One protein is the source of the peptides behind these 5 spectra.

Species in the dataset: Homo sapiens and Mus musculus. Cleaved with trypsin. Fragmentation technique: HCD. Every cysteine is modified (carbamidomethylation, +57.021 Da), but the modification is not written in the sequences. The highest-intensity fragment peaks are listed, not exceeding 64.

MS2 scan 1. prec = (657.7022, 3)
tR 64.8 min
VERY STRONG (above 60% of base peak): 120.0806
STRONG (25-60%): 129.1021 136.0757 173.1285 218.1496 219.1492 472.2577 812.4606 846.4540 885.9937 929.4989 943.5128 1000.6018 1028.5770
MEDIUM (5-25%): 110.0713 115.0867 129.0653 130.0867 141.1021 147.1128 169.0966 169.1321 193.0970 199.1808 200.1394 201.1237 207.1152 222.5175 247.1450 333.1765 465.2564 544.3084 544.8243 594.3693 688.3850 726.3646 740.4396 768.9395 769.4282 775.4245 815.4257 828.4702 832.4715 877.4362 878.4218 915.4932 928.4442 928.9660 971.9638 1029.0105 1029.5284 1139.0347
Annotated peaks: 147.1128 y1 +K; 218.1496 y2 +A; 333.1765 y3 +D; 688.3850 y6 +ELL; 775.4245 y7 +S; 846.4540 y8 +A; 943.5128 y9 +P; 472.2577 y9(2+); 740.4396 y14(2+); 768.9395 y15(2+) +G; 812.4606 y16(2+) +S; 885.9937 y17(2+) +F; 929.4989 y18(2+) +S; 201.1237 b2 +LS; 832.4715 b8; 465.2564 b9(2+) +P; 1028.5770 b10 +V; 129.1021 y1-18; 130.0867 y1-17; 200.1394 y2-18; 815.4257 b8-17; 173.1285 a2; 141.1021 int AP-28; 169.0966 int AP; 120.0806 imm. F
Proposed sequence: LSFSGLRAPVPASELLDAK
Reliability: high, 99%

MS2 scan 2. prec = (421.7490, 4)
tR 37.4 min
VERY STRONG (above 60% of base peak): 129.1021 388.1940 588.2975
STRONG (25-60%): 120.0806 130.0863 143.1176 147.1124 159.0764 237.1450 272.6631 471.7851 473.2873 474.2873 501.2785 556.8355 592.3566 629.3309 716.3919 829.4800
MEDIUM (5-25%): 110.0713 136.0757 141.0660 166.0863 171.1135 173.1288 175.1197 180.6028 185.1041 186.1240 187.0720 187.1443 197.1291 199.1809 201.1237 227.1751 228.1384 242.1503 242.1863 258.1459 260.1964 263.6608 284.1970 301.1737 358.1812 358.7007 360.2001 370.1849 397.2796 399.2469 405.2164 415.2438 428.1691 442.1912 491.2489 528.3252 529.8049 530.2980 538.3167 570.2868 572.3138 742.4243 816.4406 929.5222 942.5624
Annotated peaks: 147.1124 y1 +K; 491.2489 y4 +TNE; 588.2975 y5 +P; 716.3919 y6 +K; 358.7007 y6(2+); 829.4800 y7 +L; 415.2438 y7(2+); 942.5624 y8 +L; 471.7851 y8(2+); 528.3252 y9(2+) +L; 556.8355 y10(2+) +G; 592.3566 y11(2+) +A; 388.1940 b4; 501.2785 b5 +I; 572.3138 b6 +A; 629.3309 b7 +G; 742.4243 b8 +L; 129.1021 y1-18; 130.0863 y1-17; 258.1459 y2-18; 570.2868 y5-18; 370.1849 b4-18; 360.2001 a4; 143.1176 int GL-28; 171.1135 int GL; 173.1288 int SI-28; 199.1809 int LL-28; 201.1237 int SI; 227.1751 int LL; 242.1503 int IAG; 242.1863 int LK; 284.1970 int GLL; 397.2796 int GLLL; 442.1912 int PTNE
Proposed sequence: GRSSIAGLLLKPTNEK
Reliability: high, 99%

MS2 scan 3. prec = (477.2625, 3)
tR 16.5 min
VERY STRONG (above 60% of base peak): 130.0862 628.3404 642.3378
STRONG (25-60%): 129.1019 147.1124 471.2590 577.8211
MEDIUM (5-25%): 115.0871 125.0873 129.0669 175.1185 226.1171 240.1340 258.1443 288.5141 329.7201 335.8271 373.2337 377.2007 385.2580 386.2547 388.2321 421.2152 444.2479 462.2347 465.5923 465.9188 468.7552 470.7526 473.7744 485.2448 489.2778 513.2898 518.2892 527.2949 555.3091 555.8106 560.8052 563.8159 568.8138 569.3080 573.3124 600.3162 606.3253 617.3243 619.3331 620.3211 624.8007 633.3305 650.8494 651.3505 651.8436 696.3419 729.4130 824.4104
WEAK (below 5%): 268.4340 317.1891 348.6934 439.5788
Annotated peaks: 147.1124 y1 +K; 377.2007 y3 +TE; 373.2337 y6(2+) +RVL; 573.3124 y10(2+); 651.3505 y11(2+) +R; 485.2448 b4; 421.2152 b7(2+) +AER; 470.7526 b8(2+) +V; 527.2949 b9(2+) +L; 577.8211 b10(2+) +T; 642.3378 b11(2+) +E; 129.1019 y1-18; 130.0862 y1-17; 258.1443 y2-18; 824.4104 b7-17; 462.2347 b8-17(2+); 518.2892 b9-18(2+); 568.8138 b10-18(2+); 569.3080 b10-17(2+); 633.3305 b11-18(2+); 471.2590 p-18(3+)
Proposed sequence: QRAEAERVLTEK
Reliability: high, 99%

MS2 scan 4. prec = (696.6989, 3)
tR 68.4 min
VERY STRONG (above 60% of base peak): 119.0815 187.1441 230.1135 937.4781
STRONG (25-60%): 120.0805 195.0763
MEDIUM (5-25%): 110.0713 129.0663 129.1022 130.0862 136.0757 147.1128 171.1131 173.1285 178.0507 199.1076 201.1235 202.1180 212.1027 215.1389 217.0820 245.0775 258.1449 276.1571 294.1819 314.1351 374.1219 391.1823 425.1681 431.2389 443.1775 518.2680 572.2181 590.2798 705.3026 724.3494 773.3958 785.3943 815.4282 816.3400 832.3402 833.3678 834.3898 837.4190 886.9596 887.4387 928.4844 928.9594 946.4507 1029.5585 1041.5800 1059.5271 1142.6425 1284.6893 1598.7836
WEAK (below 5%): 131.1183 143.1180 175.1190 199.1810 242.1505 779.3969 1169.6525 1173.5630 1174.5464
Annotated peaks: 147.1128 y1 +K; 276.1571 y2 +E; 391.1823 y3 +D; 590.2798 y5 +AQ; 705.3026 y6 +D; 833.3678 y7 +Q; 946.4507 y8 +L; 1059.5271 y9 +L; 1174.5464 y10 +D; 837.4190 y14(2+); 886.9596 y15(2+) +V; 937.4781 y16(2+) +T; 215.1389 b2 +TI; 1029.5585 b9; 1142.6425 b10 +L; 129.1022 y1-18; 130.0862 y1-17; 258.1449 y2-18; 816.3400 y7-17; 928.4844 y16-18(2+); 928.9594 y16-17(2+); 187.1441 a2
Proposed sequence: TITVTRLEDLLQDAQDEK
Reliability: high, 99%

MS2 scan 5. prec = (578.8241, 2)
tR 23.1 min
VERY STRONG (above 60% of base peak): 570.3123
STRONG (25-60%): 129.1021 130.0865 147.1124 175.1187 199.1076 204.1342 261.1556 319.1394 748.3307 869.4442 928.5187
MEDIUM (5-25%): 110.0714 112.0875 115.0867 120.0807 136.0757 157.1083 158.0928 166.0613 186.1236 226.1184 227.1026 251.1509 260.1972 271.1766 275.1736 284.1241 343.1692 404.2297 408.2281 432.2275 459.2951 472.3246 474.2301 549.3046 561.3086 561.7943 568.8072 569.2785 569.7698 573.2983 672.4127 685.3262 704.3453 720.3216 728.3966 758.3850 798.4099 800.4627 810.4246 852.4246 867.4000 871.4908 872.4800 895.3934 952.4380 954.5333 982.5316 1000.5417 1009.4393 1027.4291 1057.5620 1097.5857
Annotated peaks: 175.1187 y1 +R; 472.3246 y4 +LAL; 872.4800 y8; 1000.5417 y9 +Q; 685.3262 b6; 343.1692 b6(2+); 798.4099 b7 +L; 869.4442 b8 +A; 982.5316 b9 +L; 157.1083 y1-18; 158.0928 y1-17; 271.1766 y2-17; 852.4246 b8-17; 954.5333 a9; 570.3123 p-17(2+); 112.0875 imm. R-17
Proposed sequence: RQAEAELALR
Reliability: high, 99%

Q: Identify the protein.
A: Plectin (Plec, Q9QXS1, Mus musculus).